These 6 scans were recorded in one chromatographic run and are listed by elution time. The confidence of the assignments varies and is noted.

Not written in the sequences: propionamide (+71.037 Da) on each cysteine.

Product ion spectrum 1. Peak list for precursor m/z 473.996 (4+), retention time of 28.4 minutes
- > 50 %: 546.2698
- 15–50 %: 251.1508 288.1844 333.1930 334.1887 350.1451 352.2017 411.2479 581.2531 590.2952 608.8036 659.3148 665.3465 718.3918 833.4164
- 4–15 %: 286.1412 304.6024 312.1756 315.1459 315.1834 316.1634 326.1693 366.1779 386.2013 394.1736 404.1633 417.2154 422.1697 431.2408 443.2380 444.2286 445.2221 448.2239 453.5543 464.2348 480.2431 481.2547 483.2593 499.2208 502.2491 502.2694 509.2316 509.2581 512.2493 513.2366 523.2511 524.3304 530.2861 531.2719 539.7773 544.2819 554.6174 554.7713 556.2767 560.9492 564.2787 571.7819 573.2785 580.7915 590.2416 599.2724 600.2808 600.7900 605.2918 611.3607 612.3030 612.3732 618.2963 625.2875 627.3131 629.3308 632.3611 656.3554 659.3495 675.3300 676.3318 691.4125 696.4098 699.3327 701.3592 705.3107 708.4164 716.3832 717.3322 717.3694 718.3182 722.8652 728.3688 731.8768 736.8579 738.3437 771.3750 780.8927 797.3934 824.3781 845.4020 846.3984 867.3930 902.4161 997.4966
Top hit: TLHPDLGT[Dehydrated]DKDKEQWK 50%; else TLHPDLGTD[Dehydrated]KDKEQWK 35%; else something else 15%
Fragment assignments (best match):
int. DLG: 286.1412
y2-H2O: 315.1834
y2-NH3: 316.1634
int. PDL: 326.1693
y2: 333.1930
b3-H2O: 334.1887
int. HPD: 350.1451
b3: 352.2017
y6 2+: 417.2154
b4-H2O: 431.2408
y3-NH3: 444.2286
y7 2+: 481.2547
b5-H2O: 546.2698
b5: 564.2787
y9-NH3 2+: 571.7819
y4: 590.2952
y10 2+: 608.8036
b6-H2O: 659.3495
y11 2+: 665.3465
y5-NH3: 701.3592
b7-H2O: 716.3832
y5: 718.3918
y12 2+: 722.8652
b14 2+: 780.8927
y6: 833.4164

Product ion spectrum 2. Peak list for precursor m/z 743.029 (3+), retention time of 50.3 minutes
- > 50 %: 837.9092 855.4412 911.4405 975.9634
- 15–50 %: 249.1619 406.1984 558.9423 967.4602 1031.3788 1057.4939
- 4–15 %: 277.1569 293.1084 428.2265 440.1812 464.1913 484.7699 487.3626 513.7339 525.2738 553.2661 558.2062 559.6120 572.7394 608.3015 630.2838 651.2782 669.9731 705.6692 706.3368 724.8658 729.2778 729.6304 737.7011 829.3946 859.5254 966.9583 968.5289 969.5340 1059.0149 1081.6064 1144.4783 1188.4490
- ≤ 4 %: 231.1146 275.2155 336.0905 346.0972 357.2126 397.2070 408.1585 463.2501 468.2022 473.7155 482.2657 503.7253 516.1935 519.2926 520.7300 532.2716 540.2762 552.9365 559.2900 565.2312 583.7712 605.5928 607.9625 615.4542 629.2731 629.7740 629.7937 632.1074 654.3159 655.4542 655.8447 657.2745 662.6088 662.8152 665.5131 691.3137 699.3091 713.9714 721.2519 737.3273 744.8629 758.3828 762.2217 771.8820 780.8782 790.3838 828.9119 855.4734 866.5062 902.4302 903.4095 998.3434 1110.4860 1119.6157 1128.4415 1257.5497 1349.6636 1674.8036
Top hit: IYEFPETDDEEEN[Deamidated]KLVKK 85%; else something else 15%
Fragment assignments:
a2: 249.1619
b2: 277.1569
int. N[Deamidated]KL: 357.2126
b3: 406.1984
int. YEF: 440.1812
y4: 487.3626
a4: 525.2738
b4: 553.2661
int. PETDD: 558.2062
y15 3+: 607.9625
y10-NH3 2+: 608.3015
y5: 615.4542
y12 2+: 724.8658
y13-NH3 2+: 780.8782
y14-H2O 2+: 828.9119
y14-NH3 2+: 829.3946
y14 2+: 837.9092
y7: 859.5254
y15-H2O 2+: 902.4302
y15 2+: 911.4405
y16-H2O 2+: 966.9583
y16-NH3 2+: 967.4602
y16 2+: 975.9634
y17 2+: 1057.4939
y14: 1674.8036

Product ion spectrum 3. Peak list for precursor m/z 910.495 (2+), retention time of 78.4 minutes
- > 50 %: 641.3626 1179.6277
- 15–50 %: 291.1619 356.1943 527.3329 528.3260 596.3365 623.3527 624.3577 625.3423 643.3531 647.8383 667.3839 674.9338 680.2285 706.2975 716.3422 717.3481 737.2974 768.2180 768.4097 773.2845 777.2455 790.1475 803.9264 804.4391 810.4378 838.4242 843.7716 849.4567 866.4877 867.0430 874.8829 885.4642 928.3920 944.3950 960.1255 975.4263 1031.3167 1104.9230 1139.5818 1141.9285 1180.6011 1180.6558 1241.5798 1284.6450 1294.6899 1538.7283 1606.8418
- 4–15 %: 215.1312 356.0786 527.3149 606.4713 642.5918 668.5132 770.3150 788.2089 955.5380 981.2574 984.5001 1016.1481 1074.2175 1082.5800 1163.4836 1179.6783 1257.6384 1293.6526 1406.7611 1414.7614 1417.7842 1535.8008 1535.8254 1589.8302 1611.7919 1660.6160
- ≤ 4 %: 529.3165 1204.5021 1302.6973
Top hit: no peptide assigned

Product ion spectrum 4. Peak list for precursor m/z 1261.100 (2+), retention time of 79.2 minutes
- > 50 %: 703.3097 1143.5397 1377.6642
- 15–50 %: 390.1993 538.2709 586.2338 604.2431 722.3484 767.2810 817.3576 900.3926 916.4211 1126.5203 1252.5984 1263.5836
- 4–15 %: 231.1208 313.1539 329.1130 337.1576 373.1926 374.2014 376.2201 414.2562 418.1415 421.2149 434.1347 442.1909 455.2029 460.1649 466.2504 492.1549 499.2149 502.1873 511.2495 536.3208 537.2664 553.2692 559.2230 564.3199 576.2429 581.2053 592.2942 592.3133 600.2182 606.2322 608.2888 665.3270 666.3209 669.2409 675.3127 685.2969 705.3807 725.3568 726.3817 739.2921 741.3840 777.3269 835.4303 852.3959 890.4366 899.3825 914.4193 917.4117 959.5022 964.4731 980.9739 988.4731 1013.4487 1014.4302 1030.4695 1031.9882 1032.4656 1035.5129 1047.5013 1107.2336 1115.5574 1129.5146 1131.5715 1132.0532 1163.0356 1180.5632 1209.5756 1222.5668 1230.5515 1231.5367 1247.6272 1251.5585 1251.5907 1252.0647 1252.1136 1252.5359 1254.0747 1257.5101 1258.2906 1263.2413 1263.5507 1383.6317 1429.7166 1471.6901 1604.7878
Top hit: GSDCGIVNVNIPTSGAEIGGAFGGEK at M+1 90%
Fragment assignments:
y4: 390.1993
b4: 434.1347
y5: 537.2664
y5 M+1: 538.2709
a6: 576.2429
b6-H2O: 586.2338
b6: 604.2431
y7: 665.3270
a7: 675.3127
b7-H2O: 685.2969
b7: 703.3097
y8: 722.3484
b8: 817.3576
y9: 835.4303
b9-NH3: 899.3825
b9-NH3 M+1: 900.3926
b9: 916.4211
y10: 964.4731
b10-NH3: 1013.4487
b10: 1030.4695
y11: 1035.5129
a11: 1115.5574
b11-NH3: 1126.5203
b11: 1143.5397
precursor-H2O 2+: 1251.5907
precursor-NH3 2+: 1252.1136
y14-NH3: 1263.5836
y15: 1377.6642
y17: 1604.7878

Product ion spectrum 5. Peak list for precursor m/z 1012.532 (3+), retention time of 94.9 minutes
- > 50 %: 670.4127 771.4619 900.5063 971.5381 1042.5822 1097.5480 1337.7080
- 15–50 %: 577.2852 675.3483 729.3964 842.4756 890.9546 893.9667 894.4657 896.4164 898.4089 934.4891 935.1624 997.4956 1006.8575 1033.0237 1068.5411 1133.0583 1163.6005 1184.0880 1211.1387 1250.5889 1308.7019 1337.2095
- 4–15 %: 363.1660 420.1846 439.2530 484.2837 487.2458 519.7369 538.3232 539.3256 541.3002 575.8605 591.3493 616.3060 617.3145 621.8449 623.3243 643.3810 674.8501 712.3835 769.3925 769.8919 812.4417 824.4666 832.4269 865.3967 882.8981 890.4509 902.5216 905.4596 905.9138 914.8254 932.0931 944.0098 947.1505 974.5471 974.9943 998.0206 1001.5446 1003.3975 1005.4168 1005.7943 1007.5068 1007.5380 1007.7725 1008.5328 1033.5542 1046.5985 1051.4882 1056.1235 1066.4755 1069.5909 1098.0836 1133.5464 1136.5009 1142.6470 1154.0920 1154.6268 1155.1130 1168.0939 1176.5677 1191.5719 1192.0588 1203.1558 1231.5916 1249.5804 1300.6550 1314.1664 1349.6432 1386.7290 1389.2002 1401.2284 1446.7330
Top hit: unassigned

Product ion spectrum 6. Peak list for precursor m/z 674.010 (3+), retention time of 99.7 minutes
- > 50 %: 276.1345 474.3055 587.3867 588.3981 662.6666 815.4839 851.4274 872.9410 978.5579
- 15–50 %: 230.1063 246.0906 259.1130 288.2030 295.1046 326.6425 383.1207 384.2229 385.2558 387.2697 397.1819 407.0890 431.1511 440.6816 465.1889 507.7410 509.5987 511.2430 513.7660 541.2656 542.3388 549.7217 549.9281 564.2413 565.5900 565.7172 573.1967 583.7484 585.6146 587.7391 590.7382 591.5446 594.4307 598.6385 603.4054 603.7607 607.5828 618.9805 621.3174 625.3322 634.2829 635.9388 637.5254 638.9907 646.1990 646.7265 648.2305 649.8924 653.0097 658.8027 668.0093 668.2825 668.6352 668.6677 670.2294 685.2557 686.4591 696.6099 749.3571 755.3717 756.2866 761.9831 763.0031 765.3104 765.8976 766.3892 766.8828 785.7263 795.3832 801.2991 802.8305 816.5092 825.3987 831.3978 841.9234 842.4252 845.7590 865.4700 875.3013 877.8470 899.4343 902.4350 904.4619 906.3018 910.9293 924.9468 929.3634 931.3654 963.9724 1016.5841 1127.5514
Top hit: FQLTDCQIYEVLSVIR + a sodium ion in place of a proton (+21.982 Da) (site open) 90%
Fragment assignments:
b2: 276.1345
y2: 288.2030
y3: 387.2697
y4: 474.3055
y5: 587.3867
precursor-H2O 3+: 668.0093
y6: 686.4591
y12 2+: 765.8976
y7: 815.4839
y14 2+: 872.9410
b7: 929.3634
y8: 978.5579

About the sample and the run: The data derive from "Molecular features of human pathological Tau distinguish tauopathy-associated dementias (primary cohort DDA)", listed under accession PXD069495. Sample source (organism): Homo sapiens. Sample details: material: cerebral cortex; clinical group: Alzheimer disease; extract: sarkosyl-insoluble fraction. The enzyme used for digestion was trypsin. The peptides were measured on timsTOF Pro.